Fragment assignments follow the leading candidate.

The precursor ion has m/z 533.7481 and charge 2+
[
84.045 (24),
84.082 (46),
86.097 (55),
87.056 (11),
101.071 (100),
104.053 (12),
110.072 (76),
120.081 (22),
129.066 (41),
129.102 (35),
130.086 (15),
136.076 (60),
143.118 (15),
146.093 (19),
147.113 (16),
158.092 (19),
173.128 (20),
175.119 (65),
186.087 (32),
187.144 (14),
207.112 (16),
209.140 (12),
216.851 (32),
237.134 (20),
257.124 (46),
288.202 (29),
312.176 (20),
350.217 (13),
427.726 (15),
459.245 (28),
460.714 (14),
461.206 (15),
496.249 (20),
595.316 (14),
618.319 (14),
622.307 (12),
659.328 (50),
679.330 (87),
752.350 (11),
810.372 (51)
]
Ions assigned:
m/z 175.119: y1
m/z 312.176: y2
m/z 459.245: y3
m/z 622.307: y4
m/z 679.330: y5
m/z 810.372: y6
m/z 129.066: b2
m/z 257.124: b3
m/z 158.092: y1-NH3
m/z 461.206: y7-NH3++
m/z 101.071: a2
m/z 186.087: int. GQ
m/z 84.045: imm Q-NH3
m/z 104.053: imm M
m/z 110.072: imm H
m/z 120.081: imm F
m/z 136.076: imm Y
Candidate: AGQMGYFHR (secure)
Modifications: none; Formula: C47H67N15O12S; Theoretical neutral mass: 1065.4814 Da; Precursor mass error: +0.2 ppm; Backbone bonds with an ion: 7 of 8; Neutral mass: 1065.482 Da; Residues the ladder does not order: A1-G2

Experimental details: The biological source of the sample is Giardia duodenalis assemblage B. The sample: strain: WBC6; material: trophozoites; genotype: wild type (untransfected); medium: modified TYI-S-33. Proteins were cut into peptides with trypsin. Instrument: Q Exactive HF, HCD.